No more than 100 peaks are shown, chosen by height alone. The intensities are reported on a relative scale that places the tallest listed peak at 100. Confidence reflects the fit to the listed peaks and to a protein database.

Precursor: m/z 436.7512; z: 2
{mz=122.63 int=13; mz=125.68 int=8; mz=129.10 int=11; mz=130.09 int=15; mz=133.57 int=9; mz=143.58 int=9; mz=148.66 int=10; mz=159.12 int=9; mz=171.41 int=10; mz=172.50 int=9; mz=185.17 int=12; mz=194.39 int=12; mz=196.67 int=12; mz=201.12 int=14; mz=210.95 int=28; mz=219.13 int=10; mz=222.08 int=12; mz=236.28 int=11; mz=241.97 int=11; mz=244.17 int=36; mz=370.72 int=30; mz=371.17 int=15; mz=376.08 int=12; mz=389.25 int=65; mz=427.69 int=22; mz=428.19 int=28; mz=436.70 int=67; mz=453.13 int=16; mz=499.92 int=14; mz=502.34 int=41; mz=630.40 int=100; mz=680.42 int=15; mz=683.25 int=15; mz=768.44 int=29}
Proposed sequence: NQQITLR
Probability: 0.80
Competing matches: another sequence or form 0.20
Measured neutral mass: 871.488 Da
Identified fragments: 630.40: y5, 389.25: y3, 502.34: y4, 370.72: y6-H2O^2, 371.17: b3

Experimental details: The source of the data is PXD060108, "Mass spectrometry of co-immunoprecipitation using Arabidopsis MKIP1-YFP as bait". Sampled organism(s): Arabidopsis thaliana. Conditions of this sample: strain: Col-0; extract: anti-YFP co-immunoprecipitate. Protease used: trypsin. Instrument for these spectra: Q Exactive. Peaks come from MaxQuant's processed lists, in which most multiply charged fragments are given as 1+.